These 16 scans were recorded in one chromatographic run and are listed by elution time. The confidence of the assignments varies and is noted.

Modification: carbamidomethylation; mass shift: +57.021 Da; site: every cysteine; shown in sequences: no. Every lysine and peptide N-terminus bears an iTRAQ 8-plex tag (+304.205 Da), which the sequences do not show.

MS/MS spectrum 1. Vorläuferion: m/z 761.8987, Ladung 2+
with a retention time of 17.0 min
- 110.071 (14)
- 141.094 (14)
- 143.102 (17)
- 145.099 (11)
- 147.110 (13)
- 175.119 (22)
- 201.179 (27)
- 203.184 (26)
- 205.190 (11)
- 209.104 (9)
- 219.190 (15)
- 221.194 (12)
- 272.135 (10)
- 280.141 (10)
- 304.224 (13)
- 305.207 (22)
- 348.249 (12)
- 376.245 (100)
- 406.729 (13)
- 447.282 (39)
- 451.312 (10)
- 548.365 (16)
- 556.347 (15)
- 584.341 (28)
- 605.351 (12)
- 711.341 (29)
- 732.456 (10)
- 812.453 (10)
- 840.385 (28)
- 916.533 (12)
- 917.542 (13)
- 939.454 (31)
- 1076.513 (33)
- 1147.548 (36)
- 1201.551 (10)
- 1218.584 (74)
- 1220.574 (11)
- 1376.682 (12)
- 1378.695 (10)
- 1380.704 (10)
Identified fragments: b(1) at 376.25 | b(2) at 447.28 | y(10) at 1147.55 | y(9) at 1076.51 | y(8) at 939.45 | y(6) at 711.34 | b(3) at 584.34 | y(7) at 840.39 | y(1) at 175.12 | a(3) at 556.35 | imm. H at 110.07 | b(5)^2 at 406.73 | a(1) at 348.25 | y(2)-NH3 at 272.14 | b(5) at 812.45 | internal-AH at 209.10
Top hit: AAHVEYSTANR
Reliability: firm
Other possibilities: nothing close
Theoretical neutral mass: 1521.7843 Da | Observed mass: 1521.783 Da | Residues the ladder does not order: Y6-N10

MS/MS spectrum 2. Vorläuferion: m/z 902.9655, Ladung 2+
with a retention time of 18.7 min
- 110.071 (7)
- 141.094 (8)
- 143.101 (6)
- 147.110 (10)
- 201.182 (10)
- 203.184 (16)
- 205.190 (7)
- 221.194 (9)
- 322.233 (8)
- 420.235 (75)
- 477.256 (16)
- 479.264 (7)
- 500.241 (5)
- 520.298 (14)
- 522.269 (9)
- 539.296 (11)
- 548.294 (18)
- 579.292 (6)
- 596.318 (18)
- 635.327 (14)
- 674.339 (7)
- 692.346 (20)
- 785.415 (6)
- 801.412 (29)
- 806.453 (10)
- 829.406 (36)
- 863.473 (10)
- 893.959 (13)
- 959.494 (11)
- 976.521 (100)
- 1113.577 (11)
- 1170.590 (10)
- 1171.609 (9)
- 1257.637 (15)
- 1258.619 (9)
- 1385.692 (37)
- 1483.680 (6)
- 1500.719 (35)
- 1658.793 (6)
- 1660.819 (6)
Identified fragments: y(10) at 976.52 | b(1) at 420.24 | y(15) at 1385.69 | b(6) at 829.41 | a(6) at 801.41 | b(5) at 692.35 | y(6) at 596.32 | b(3) at 548.29 | b(2) at 477.26 | y(13) at 1257.64 | b(4) at 635.33 | a(3) at 520.30 | parent-H2O^2 at 893.96 | y(5) at 539.30 | y(11) at 1113.58 | y(10)-NH3 at 959.49 | y(9) at 863.47 | y(12) at 1170.59 | y(8) at 806.45 | y(5)-NH3 at 522.27 | imm. H at 110.07 | b(5)-H2O at 674.34 | y(6)-NH3 at 579.29 | b(8)^2 at 500.24
Top hit: DGASGHP(+15.99)GPIGPP(+15.99)GPR
Reliability: fair
Other possibilities: nothing close
Observed mass: 1803.916 Da

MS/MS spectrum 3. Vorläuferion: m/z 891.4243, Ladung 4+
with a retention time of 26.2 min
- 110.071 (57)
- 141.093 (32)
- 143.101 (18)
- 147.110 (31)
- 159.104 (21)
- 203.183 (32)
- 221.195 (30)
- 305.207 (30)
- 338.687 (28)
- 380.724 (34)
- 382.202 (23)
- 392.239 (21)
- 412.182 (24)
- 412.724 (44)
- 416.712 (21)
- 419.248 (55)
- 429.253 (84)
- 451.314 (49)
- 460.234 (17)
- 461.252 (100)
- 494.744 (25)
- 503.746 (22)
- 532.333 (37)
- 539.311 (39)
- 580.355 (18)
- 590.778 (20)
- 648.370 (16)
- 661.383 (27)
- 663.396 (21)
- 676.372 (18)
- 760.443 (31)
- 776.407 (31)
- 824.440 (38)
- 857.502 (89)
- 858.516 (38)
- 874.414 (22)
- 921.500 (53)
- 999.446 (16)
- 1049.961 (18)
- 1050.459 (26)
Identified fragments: y(5)^2 at 461.25 | y(5)-CH4SO at 857.50 | y(5)-CH4SO^2 at 429.25 | imm. H at 110.07 | y(5) at 921.50 | y(1) at 451.31 | y(4)^2 at 412.72 | b(2) at 539.31 | y(4) at 824.44 | y(4)-CH4SO^2 at 380.72 | y(4)-CH4SO at 760.44 | b(3)^2 at 338.69 | b(19)-H2O^2 iso1 at 1050.46 | internal-PAQD at 412.18 | b(4)^2 at 382.20 | b(7)-H2O^2 at 503.75 | b(5)-H2O^2 at 416.71 | b(1) at 392.24 | y(3)-CH4SO at 663.40 | b(9)-H2O^2 at 590.78 | b(19)-H2O^2 at 1049.96 | b(3) at 676.37 | y(2) at 580.36 | b(6)-H2O^2 at 460.23 | b(18)-H2O^2 at 999.45 | a(3) at 648.37
Top hit: SFHSSSSSSSSSSSSASHTLPAQDPPM(+15.99)EK at M+1
Reliability: tentative
Other possibilities: SFHSSSSSSSSSSSSASHTLPAQDPP(+15.99)MEK at M+1 (speculative)
Localization is not certain.
Observed mass: 3561.668 Da (M+1 peak)

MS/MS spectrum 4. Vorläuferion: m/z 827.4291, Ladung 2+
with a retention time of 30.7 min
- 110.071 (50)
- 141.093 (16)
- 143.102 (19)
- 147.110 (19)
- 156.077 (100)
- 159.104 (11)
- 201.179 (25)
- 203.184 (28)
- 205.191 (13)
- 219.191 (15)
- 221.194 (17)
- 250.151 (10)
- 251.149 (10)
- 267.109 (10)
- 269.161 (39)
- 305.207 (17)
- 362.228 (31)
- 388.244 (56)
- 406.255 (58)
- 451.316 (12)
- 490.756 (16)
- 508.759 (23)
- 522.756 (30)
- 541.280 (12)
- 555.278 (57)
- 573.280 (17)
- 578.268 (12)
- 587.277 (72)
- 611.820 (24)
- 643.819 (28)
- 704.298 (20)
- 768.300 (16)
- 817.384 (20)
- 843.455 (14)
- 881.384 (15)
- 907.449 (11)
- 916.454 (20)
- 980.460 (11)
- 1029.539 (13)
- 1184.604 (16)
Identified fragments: y(1) at 156.08 | b(8)^2 at 587.28 | b(1) at 406.26 | imm. H at 110.07 | y(2) at 269.16 | b(7)^2 at 522.76 | b(9)^2 at 643.82 | b(8)-H2O^2 at 578.27 | b(6) at 907.45 | y(2)-H2O at 251.15
Top hit: TP(+15.99)GAMEHELVLH
Reliability: tentative
Other possibilities: TPGAM(+15.99)EHELVLH (speculative)
Localization is not certain.
Observed mass: 1652.844 Da

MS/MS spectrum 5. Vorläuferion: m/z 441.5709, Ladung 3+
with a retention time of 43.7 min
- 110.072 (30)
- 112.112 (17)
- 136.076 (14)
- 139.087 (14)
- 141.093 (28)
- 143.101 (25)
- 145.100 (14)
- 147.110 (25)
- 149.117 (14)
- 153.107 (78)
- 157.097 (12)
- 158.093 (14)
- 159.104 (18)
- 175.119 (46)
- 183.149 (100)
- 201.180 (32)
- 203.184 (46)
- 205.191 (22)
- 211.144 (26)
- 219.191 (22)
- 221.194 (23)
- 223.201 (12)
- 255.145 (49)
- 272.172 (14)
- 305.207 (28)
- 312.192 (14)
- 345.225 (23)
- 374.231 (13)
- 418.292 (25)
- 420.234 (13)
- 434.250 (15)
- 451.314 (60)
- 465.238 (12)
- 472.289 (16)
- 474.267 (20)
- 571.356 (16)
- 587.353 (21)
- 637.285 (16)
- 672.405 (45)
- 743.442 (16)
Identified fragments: y(1) at 175.12 | y(3) at 345.23 | y(5) at 587.35 | y(4) at 474.27 | y(7) at 743.44 | y(1)-NH3 at 158.09 | b(1) at 465.24
Top hit: CN(+0.98)GVLEGIR
Reliability: firm
Other possibilities: nothing close
Theoretical neutral mass: 1321.6967 Da | Observed mass: 1321.691 Da | Residues the ladder does not order: G3-V4, G7-I8

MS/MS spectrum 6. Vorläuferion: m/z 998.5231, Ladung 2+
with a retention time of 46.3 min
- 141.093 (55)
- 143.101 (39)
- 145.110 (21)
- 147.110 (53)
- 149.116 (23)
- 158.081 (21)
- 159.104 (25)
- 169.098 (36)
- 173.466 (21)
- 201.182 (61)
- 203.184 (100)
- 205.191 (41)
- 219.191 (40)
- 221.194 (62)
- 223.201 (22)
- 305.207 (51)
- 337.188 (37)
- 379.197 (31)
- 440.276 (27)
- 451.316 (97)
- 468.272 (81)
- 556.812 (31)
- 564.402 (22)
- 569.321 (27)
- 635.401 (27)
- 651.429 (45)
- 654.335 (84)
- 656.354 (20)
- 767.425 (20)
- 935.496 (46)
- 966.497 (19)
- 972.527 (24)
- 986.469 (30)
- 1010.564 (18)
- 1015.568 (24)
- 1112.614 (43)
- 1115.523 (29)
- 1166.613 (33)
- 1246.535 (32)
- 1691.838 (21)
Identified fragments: y(1) at 451.32 | b(1) at 468.27 | y(3) at 651.43 | b(9) at 1246.54 | b(7) at 986.47 | b(8) at 1115.52 | b(2) at 569.32 | a(1) at 440.28 | y(2) at 564.40 | b(3) at 656.35
Top hit: YTSASGDEMVSLK
Reliability: firm
Other possibilities: nothing close
Theoretical neutral mass: 1995.0444 Da | Observed mass: 1995.032 Da | Residues the ladder does not order: A4-D7

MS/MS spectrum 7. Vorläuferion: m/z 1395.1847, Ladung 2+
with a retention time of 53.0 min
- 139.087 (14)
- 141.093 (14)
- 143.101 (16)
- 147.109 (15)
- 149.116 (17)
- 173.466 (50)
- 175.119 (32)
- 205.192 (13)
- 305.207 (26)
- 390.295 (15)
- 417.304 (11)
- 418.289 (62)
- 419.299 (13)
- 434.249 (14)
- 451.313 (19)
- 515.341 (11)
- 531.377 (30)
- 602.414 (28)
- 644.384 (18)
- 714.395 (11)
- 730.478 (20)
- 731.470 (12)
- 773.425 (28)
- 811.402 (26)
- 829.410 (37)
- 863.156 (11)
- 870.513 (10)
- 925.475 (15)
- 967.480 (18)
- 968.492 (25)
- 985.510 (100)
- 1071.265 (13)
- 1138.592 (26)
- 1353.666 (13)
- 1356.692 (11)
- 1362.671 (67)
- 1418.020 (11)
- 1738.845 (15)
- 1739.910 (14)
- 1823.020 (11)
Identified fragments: y(8) at 985.51 | b(1) at 418.29 | y(1) at 175.12 | b(2) at 531.38 | y(6) at 773.43 | b(3) at 602.41 | y(8)-NH3 at 968.49 | b(4) at 730.48 | y(8)-H2O at 967.48 | y(5) at 644.38 | a(1) at 390.30 | y(4) at 515.34
Top hit: ILAQMTGTEYM(+15.99)QDPDEEALRR at M+2
Reliability: tentative
Other possibilities: ILAQM(+15.99)TGTEYMQDPDEEALRR at M+2 (tentative)
Localization is not certain.
Observed mass: 2788.355 Da (M+2 peak)

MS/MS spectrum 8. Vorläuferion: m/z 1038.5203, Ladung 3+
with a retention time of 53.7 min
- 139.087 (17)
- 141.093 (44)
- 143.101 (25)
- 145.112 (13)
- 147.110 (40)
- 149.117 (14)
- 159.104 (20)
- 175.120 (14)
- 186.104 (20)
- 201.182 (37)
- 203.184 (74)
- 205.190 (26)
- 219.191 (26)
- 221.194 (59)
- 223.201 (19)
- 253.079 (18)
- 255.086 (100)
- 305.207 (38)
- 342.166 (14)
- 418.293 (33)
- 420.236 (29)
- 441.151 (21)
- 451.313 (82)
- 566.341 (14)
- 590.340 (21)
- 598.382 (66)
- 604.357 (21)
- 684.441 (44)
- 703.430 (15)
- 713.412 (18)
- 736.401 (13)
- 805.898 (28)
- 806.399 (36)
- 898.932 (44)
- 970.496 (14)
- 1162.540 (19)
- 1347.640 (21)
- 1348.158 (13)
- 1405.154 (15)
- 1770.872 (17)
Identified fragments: y(19)^2 at 898.93 | y(17)^2 iso1 at 806.40 | b(1) at 420.24 | y(17)^2 at 805.90 | b(3) at 590.34 | b(4) at 703.43 | y(1) at 175.12 | y(10) at 970.50
Top hit: DGLLSPGAWN(+0.98)GEPGGEGSRPVTPSEGAGR at M+1
Reliability: tentative
Other possibilities: DGLLSPGAWNGEPGGEGSRPVTPSEGAGR at M+2 (speculative)
Deamidation and a 13C precursor both add about 1 Da.
Observed mass: 3112.539 Da (M+1 peak)

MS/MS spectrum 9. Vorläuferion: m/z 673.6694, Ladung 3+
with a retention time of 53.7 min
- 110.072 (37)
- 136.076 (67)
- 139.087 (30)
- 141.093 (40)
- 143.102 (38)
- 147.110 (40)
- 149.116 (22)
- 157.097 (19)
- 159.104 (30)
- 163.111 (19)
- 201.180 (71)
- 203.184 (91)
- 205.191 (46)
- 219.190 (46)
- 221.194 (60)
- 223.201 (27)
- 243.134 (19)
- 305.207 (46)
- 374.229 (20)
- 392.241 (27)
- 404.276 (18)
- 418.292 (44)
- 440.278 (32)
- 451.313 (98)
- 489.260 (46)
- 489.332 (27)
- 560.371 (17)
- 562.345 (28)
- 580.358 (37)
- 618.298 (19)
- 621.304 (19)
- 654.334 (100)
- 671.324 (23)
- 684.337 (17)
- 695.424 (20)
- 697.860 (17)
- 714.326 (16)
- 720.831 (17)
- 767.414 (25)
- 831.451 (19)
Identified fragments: b(3) at 654.33 | y(1) at 451.31 | tag ion at 305.21 | y(2) at 580.36 | y(2)-H2O at 562.35 | b(1) at 392.24 | b(4) at 767.41
Top hit: SFDIPPPPMDEK with a calcium ion in place of two protons (+37.947 Da); the site is not settled
Reliability: tentative
Other possibilities: nothing close
Observed mass: 2017.986 Da

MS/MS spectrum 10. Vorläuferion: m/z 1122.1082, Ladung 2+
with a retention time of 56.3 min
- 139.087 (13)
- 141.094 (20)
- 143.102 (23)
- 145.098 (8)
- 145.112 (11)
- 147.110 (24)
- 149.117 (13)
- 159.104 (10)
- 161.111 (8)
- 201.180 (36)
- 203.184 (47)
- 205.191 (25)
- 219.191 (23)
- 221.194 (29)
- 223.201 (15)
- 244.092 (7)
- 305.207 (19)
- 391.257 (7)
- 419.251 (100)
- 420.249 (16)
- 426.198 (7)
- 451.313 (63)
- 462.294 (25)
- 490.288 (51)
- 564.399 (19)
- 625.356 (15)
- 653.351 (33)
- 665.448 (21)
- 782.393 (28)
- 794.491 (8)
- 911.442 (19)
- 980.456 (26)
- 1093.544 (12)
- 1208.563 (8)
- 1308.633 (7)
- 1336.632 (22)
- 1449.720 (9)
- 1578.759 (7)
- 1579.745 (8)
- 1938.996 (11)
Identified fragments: b(1) at 419.25 | y(1) at 451.31 | b(2) at 490.29 | b(3) at 653.35 | b(4) at 782.39 | b(6) at 980.46 | a(2) at 462.29 | b(9) at 1336.63 | y(3) at 665.45 | y(2) at 564.40 | b(5) at 911.44 | a(3) at 625.36 | b(7) at 1093.54 | b(10) at 1449.72 | y(4) at 794.49 | b(8) at 1208.56 | internal-S(-18.01)LDQ at 426.20 | a(1) at 391.26 | b(11) at 1578.76 | internal-DQ at 244.09 | a(9) at 1308.63
Top hit: NAYEES(-18.01)LDQLETLK
Reliability: fair
Other possibilities: NAYEESLD(-18.01)QLETLK (speculative)
Localization is not certain.
Observed mass: 2242.202 Da

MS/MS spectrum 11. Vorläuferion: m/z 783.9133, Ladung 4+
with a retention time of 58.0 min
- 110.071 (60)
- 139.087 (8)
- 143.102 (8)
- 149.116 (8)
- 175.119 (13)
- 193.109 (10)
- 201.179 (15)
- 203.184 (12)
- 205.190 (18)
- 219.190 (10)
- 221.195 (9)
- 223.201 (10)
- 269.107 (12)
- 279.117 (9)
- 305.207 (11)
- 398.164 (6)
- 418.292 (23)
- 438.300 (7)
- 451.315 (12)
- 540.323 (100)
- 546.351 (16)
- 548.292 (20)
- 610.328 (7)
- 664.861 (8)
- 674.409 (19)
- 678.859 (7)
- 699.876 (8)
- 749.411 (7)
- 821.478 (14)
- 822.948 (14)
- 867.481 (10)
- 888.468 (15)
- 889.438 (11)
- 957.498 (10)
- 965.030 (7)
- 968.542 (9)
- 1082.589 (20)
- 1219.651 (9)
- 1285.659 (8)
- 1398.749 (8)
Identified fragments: imm. H at 110.07 | b(1) at 418.29 | b(6) at 1082.59 | b(3) at 674.41 | b(2) at 546.35 | y(11)^2 at 888.47 | b(4) at 821.48 | y(10)^2 at 822.95 | y(1) at 175.12 | internal-HM at 269.11 | b(7) at 1219.65 | b(5) at 968.54 | internal-MF at 279.12 | y(8) at 1398.75 | y(7) at 1285.66 | y(8)^2 at 699.88 | y(9)^2 at 749.41 | b(7)^2 at 610.33 | b(8)^2 at 678.86
Top hit: LQQFFNHHMFVLEQEEYKR at M+1
Reliability: firm
Other possibilities: nothing close
Theoretical neutral mass: 3130.6272 Da | Observed mass: 3131.624 Da (M+1 peak) | Residues the ladder does not order: E13-K18

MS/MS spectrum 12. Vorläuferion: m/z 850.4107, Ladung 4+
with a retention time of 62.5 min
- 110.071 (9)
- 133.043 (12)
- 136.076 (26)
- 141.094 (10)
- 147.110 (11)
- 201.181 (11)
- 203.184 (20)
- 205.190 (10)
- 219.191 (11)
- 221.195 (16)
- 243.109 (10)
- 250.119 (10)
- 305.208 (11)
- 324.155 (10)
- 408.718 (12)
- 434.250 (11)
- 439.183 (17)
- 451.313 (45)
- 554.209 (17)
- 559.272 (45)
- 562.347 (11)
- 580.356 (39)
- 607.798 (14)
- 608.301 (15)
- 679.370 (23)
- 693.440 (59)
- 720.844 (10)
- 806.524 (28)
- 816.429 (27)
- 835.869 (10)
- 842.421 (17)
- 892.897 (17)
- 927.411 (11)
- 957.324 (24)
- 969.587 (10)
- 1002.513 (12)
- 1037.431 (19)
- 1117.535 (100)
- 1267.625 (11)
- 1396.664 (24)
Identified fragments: b(6) at 1117.54 | y(3) at 693.44 | b(6)^2 at 559.27 | y(1) at 451.31 | y(2) at 580.36 | y(4) at 806.52 | b(4) at 816.43 | imm. Y at 136.08 | b(3) at 679.37 | b(15)^2 at 1037.43 | b(13)^2 at 892.90 | internal-DPPE at 439.18 | internal-PPEDD at 554.21 | b(7)^2 iso1 at 608.30 | b(7)^2 at 607.80 | imm. C(cam) at 133.04 | b(5) at 1002.51 | b(4)^2 at 408.72 | y(2)-H2O at 562.35 | b(11)^2 at 835.87 | y(5) at 969.59 | internal-QN at 243.11 | b(9)^2 at 720.84 | internal-PPE at 324.16 | imm. H at 110.07
Top hit: CTLHWDPPEDDGGCEIQNYILEK at M+1
Reliability: good
Other possibilities: nothing close
Theoretical neutral mass: 3396.6216 Da | Observed mass: 3397.614 Da (M+1 peak) | Residues the ladder does not order: C1-L3, P8-E9, C14-E15, I16-N18

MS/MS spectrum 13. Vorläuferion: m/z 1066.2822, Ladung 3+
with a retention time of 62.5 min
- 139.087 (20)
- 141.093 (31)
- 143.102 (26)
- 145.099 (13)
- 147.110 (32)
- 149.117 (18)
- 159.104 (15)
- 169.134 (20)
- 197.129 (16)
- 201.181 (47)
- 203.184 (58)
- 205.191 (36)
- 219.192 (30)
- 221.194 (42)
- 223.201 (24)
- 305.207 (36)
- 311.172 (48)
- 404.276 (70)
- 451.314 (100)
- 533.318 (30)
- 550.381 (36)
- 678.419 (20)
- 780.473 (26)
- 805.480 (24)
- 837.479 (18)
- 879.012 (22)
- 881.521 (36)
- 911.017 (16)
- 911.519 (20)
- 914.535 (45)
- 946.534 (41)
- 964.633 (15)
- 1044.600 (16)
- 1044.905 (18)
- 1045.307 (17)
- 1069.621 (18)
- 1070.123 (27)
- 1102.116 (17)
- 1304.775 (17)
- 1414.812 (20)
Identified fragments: y(1) at 451.31 | b(1) at 404.28 | internal-PVN at 311.17 | b(15)^2 at 946.53 | y(5) at 881.52 | y(2) at 550.38 | b(2) at 533.32 | y(4) at 780.47 | y(14)^2 at 911.52 | b(13)^2 at 837.48 | y(9) at 1304.78 | b(17)^2 at 1044.60 | b(14)^2 at 911.02
Top hit: VETGILRP(+15.99)GMVVTFAPVNITTEVK at M+1
Reliability: fair
Other possibilities: VETGILRPGM(+15.99)VVTFAPVNITTEVK at M+1 (speculative)
Localization is not certain.
Observed mass: 3195.825 Da (M+1 peak)

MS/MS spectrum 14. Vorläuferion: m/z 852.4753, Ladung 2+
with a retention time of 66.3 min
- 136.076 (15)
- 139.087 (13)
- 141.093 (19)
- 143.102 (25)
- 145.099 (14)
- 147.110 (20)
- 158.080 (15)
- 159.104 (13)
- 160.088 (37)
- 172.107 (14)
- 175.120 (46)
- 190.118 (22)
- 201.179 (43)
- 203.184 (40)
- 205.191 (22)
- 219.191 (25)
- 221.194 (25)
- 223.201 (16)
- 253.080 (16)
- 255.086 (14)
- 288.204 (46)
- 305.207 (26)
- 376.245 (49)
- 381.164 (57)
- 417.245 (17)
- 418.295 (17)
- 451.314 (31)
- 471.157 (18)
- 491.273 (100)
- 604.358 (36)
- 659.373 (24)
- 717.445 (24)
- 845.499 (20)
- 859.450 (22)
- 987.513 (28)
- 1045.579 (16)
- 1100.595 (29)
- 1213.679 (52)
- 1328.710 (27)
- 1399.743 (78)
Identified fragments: b(2) at 491.27 | b(10)-NH3 at 1399.74 | y(10) at 1213.68 | b(1) at 376.25 | y(2) at 288.20 | y(1) at 175.12 | b(3) at 604.36 | y(9) at 1100.60 | y(8) at 987.51 | y(11) at 1328.71 | b(4) at 717.45 | y(5) at 659.37 | y(7) at 859.45 | b(5) at 845.50 | y(3) at 417.25 | b(7) at 1045.58
Top hit: AN(+0.98)LLQAEIEELR
Reliability: firm
Other possibilities: nothing close
Theoretical neutral mass: 1702.9408 Da | Observed mass: 1702.936 Da | Residues the ladder does not order: A6-E7, I8-E9

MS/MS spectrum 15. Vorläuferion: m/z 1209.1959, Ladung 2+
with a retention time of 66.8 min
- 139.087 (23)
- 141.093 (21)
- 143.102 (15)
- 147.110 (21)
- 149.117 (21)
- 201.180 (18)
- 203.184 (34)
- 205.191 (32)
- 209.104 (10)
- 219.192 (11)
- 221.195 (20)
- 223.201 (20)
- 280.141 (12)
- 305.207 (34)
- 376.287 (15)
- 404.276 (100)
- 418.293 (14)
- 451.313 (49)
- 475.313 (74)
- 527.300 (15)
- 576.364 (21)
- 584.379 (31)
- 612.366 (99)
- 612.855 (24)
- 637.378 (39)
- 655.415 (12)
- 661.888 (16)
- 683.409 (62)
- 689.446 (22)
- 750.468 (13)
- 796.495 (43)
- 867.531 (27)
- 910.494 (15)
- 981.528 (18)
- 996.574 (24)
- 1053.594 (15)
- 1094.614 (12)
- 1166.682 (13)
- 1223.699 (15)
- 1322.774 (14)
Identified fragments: b(1) at 404.28 | b(3) at 612.37 | b(2) at 475.31 | b(4) at 683.41 | y(1) at 451.31 | b(5) at 796.50 | y(3) at 637.38 | a(3) at 584.38 | b(6) at 867.53 | b(7) at 996.57 | y(6) at 981.53 | b(11)^2 at 661.89 | b(10) at 1223.70 | y(5) at 910.49 | a(1) at 376.29 | b(8) at 1053.59 | b(11) at 1322.77 | b(9) at 1166.68 | y(4) at 750.47 | a(4) at 655.42 | internal-AHA at 280.14 | y(7) at 1094.61 | internal-AH at 209.10
Top hit: VAHALAEGLGVIACIGEK at M+1
Reliability: firm
Other possibilities: nothing close
Theoretical neutral mass: 2415.3769 Da | Observed mass: 2416.377 Da (M+1 peak) | Residues the ladder does not order: G16-E17

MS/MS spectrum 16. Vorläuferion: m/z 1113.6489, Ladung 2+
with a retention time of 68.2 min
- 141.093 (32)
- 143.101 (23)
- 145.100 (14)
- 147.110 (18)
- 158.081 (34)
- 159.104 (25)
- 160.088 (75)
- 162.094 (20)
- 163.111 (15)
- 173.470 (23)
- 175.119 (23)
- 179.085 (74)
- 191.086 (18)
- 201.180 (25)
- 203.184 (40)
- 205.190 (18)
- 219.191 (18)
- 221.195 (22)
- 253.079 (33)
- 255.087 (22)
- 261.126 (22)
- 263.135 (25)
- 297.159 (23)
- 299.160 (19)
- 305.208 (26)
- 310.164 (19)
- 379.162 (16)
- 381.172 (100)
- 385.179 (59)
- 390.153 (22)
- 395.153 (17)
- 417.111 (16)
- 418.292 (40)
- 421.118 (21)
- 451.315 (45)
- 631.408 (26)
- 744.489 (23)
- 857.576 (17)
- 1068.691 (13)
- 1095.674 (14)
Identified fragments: y(1) at 451.32 | b(1) at 418.29 | b(4) at 631.41 | b(5) at 744.49 | b(6) at 857.58
Top hit: IGGVILFHETLYQK
Reliability: tentative
Other possibilities: nothing close
Observed mass: 2225.283 Da

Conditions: Species: Sus scrofa domesticus. Protease for the digest: trypsin. Instrument: Orbitrap Fusion (fragmentation by HCD).